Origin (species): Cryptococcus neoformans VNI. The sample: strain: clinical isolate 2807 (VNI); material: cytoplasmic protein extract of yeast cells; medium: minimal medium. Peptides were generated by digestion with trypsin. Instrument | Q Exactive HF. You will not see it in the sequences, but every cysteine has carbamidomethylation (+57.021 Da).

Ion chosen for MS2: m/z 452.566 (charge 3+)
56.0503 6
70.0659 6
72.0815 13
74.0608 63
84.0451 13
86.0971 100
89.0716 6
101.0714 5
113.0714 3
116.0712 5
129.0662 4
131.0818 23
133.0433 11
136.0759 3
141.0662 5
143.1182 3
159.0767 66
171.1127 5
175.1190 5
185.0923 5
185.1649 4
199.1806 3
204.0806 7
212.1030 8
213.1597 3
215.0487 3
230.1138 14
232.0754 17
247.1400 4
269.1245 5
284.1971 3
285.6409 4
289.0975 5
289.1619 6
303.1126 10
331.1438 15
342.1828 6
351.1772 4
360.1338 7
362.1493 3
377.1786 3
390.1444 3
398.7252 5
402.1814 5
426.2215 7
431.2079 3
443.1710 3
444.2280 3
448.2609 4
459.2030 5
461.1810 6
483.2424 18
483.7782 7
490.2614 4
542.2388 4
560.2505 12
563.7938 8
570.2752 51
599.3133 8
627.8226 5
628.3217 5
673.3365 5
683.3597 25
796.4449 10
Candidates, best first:
- TGACAVILSGHNR | 0.99
Mods: only the fixed ones
Elemental formula: C55H94N20O18S
Theoretical neutral mass: 1354.6776 Da
Backbone bonds with an ion: 12 of 12
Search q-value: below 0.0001
Protein: Adenosine kinase (CNAG_06489, J9W3F0)
Protein positions: 120-132
Precursor neutral mass: 1354.676 Da
Identified fragments: 72.0815 -> imm(V), 74.0608 -> a1, 86.0971 -> imm(L/I), 101.0714 -> internal GA-CO, 129.0662 -> internal GA, 131.0818 -> a2, 133.0433 -> imm(C(cam)), 141.0662 -> b2-H2O, 143.1182 -> internal AV-CO, 159.0767 -> b2, 171.1127 -> internal AV, 175.1190 -> y1, 185.1649 -> internal VI-CO, 204.0806 -> internal AC-CO, 212.1030 -> b3-H2O, 213.1597 -> internal VI, 230.1138 -> b3, 232.0754 -> internal AC, 284.1971 -> internal AVI, 285.6409 -> y5^2, 289.0975 -> internal GAC, 289.1619 -> y2, 303.1126 -> internal ACA, 331.1438 -> internal CAV, 342.1828 -> y6^2, 360.1338 -> internal GACA, 362.1493 -> a4, 390.1444 -> b4, 398.7252 -> y7^2, 402.1814 -> internal ACAV, 426.2215 -> y3, 443.1710 -> b5-H2O, 444.2280 -> internal CAVI, 448.2609 -> y8^2, 461.1810 -> b5, 483.2424 -> y4, 483.7782 -> y9^2, 542.2388 -> b6-H2O, 560.2505 -> b6, 563.7938 -> y10^2, 570.2752 -> y5, 599.3133 -> y11^2, 627.8226 -> y12^2, 628.3217 -> y12^2 M+1, 673.3365 -> b7, 683.3597 -> y6, 796.4449 -> y7